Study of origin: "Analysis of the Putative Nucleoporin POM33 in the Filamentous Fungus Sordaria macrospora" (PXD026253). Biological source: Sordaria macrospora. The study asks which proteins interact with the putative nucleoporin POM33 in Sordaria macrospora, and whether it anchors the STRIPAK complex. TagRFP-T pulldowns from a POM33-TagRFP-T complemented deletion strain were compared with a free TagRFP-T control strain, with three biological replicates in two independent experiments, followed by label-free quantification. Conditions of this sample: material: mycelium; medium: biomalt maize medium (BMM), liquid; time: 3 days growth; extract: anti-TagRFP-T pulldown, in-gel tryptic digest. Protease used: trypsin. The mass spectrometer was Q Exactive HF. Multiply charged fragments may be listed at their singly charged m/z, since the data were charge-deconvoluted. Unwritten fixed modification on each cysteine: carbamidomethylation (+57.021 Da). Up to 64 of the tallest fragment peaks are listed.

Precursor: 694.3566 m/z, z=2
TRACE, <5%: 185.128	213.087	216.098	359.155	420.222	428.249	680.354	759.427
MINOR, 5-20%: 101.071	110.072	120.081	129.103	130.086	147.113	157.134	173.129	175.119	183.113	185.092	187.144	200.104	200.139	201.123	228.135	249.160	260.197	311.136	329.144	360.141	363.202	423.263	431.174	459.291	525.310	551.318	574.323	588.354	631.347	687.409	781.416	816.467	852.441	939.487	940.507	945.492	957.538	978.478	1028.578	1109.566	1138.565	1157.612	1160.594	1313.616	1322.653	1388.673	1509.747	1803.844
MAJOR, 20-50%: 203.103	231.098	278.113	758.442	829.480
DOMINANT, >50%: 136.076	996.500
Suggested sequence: TEEAQAALDQALK
Est. probability: 0.99
Modified residues: none | Elemental formula: C58H98N16O23 | Precursor error: -0.3 ppm | Backbone bonds with an ion: 10 of 12 | Organism: Sordaria macrospora | Neutral mass: 1386.699 Da | Residues the ladder does not order: T1-E2, Q10-A11
Labelled peaks: 147.113 -> y1+; 260.197 -> y2+; 459.291 -> y4+; 574.323 -> y5+; 687.409 -> y6+; 758.442 -> y7+; 829.480 -> y8+; 957.538 -> y9+; 1028.578 -> y10+; 1157.612 -> y11+; 231.098 -> b2+; 360.141 -> b3+; 431.174 -> b4+; 129.103 -> y1-H2O+; 130.086 -> y1-NH3+; 940.507 -> y9-NH3+; 213.087 -> b2-H2O+; 203.103 -> a2+; 311.136 -> internal EAQ-H2O; 329.144 -> internal EAQ; 101.071 -> imm. Q